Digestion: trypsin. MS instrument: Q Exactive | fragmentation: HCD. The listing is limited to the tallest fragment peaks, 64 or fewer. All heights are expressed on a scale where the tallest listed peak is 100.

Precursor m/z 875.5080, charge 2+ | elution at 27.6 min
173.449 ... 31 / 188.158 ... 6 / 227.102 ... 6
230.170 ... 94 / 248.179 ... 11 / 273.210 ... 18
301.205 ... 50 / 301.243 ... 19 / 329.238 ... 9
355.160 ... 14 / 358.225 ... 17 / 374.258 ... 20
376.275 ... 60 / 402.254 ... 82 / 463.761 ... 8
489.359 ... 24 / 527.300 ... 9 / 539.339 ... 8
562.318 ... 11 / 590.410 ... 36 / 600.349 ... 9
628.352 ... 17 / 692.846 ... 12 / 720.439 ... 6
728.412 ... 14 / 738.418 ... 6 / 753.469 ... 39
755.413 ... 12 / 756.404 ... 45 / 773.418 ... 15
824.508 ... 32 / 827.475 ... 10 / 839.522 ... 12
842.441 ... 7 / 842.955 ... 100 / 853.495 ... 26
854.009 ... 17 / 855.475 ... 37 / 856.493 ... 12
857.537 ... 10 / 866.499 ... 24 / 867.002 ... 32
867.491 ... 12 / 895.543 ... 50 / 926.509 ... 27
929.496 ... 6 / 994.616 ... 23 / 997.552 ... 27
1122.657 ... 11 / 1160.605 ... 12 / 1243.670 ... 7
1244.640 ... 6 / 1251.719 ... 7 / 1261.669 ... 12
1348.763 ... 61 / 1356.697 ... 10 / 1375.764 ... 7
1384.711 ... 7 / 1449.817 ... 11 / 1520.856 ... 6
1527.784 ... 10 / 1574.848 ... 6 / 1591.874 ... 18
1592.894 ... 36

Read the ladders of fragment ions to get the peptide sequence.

The neutral mass of the precursor (m/z 875.5080, 2+) is 1749.001 Da.

With water plus a proton (19.018) as the starting point, the y ladder from the C-terminus reads:
y1 376.275: +357.257 = K(+229.16)
y2 489.359: +113.084 = L/I
y3 590.410: +101.051 = T
y4 753.469: +163.059 = Y
y5 824.508: +71.039 = A
y6 895.543: +71.035 = A
y7 994.616: +99.073 = V
y8 1122.657: +128.041 = Q
y9 1251.719: +129.062 = E
y10 1348.763: +97.044 = P
y11 1449.817: +101.054 = T
Difference between MH+ and the last y ion: 300.19 = A with the terminal +229.16

Take a proton (1.007) as the start and read the b series from the N-terminus:
b1 301.205: +300.198 = A with the terminal +229.16
b2 402.254: +101.049 = T
b4 628.352: +226.098 = a gap consistent with E + P
b5 756.404: +128.052 = Q
b6 855.475: +99.071 = V
b7 926.509: +71.034 = A
b8 997.552: +71.043 = A
b9 1160.605: +163.053 = Y
b10 1261.669: +101.064 = T
Last b ion to whole peptide (MH+, less water): 470.33 = a gap consistent with K(+229.16) + L/I

The peptide that matches is (tmt)-ATPEQVAAYTLK(tmt), with a calculated mass of 1749.008 Da. The steps do not tell L from I, so the letters chosen there are not shown by the ladders.

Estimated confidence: 99%
Marked peaks:
- 230.170: tag ion
- 402.254: b2
- 1348.763: y10
- 376.275: y1
- 301.205: b1
- 895.543: y6
- 756.404: b5
- 753.469: y4
- 855.475: b6
- 590.410: y3
- 824.508: y5
- 867.002: precursor-NH3^2
- 926.509: b7
- 997.552: b8
- 866.499: precursor-H2O^2
- 489.359: y2
- 994.616: y7
- 374.258: a2
- 273.210: a1
- 628.352: b4
- 728.412: a5
- 355.160: int PEQ
- 1160.605: b9
- 1261.669: b10
- 1449.817: y11
- 1122.657: y8
- 1251.719: y9
- 1243.670: b10-H2O
- 1244.640: b10-NH3
- 227.102: int PE